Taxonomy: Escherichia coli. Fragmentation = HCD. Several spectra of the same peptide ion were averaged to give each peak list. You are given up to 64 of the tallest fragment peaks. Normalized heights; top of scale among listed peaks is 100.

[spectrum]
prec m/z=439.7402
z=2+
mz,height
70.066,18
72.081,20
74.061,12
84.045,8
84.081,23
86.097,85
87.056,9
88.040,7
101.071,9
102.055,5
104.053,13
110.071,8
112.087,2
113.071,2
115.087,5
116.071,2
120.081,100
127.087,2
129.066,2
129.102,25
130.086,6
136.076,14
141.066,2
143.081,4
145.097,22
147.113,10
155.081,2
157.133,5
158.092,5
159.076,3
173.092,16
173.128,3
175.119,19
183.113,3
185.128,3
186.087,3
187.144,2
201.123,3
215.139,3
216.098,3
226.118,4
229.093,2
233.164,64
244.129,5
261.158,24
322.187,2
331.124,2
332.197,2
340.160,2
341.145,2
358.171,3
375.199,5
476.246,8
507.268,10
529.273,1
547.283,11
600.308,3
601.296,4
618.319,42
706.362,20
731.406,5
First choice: FLAATNNK
Confidence: 0.99
Other candidates: nothing close
Mods: none
Explained intensity: 72%
Protein match: Putative glycosyltransferase WbbK (wbbK, P37751)
Residues whose order the peaks leave open: none
Fragment assignments:
imm F: 120.08
imm L/I: 86.10
a2: 233.16
b6: 618.32
y1-H2O: 129.10
b2: 261.16
imm K-NH3: 84.08
int(AT-CO): 145.10
int(AT): 173.09
imm T: 74.06
y5: 547.28
y1: 147.11
imm N: 87.06
y4: 476.25
y1-NH3: 130.09
y3: 375.20
int(AA-CO): 115.09
y2-NH3: 244.13
y7: 731.41
int(LA-CO): 157.13
b6-NH3: 601.30
int(AA): 143.08
y3-NH3: 358.17
b6-H2O: 600.31
int(LA): 185.13
int(TN): 216.10
b3: 332.20
int(NN): 229.09
int(AT-H2O): 155.08
y5-H2O: 529.27